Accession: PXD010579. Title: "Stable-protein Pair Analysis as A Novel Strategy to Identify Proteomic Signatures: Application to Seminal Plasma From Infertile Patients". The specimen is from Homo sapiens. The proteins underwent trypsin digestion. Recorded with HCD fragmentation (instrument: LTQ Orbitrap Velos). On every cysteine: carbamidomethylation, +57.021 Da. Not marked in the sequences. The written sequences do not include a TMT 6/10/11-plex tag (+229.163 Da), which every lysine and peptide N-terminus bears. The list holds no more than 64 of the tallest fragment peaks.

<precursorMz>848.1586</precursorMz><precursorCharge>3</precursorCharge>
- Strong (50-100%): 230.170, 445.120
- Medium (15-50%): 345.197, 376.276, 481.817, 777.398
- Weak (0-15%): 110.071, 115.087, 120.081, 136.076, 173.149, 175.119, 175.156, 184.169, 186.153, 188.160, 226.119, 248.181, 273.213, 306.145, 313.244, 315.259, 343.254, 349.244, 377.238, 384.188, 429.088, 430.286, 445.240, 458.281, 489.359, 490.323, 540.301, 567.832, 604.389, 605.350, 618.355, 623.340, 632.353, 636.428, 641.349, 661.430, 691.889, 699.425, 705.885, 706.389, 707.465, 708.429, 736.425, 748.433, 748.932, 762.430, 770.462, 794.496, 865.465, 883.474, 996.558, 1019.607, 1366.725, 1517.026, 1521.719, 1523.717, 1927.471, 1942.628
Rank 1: DLFGDKEFLPQSAFLK
Confidence: confident, 99%
PTMs: only the fixed ones
Backbone bonds with an ion: 13 of 15
Protein match: Lysosomal acid lipase/cholesteryl ester hydrolase (LIPA, P38571)
Location: 226-241
Protein's organism: Homo sapiens
Neutral mass: 2541.454 Da
Order not fixed by the main ion series: G4-D5, P10-Q11
Assigned peaks:
| m/z | ion |
|---|---|
| 120.081 | immonium F |
| 230.170 | whole tag |
| 306.145 | SAF internal |
| 345.197 | b1 |
| 376.276 | y1 |
| 384.188 | PQSA internal |
| 430.286 | a2 |
| 458.281 | b2 |
| 489.359 | y2 |
| 567.832 | b6++ |
| 605.350 | b3 |
| 632.353 | b7++ |
| 636.428 | y3 |
| 705.885 | b8++ |
| 706.389 | b8++ iso1 |
| 707.465 | y4 |
| 762.430 | b9++ |
| 777.398 | b5 |
| 794.496 | y5 |
| 1019.607 | y7 |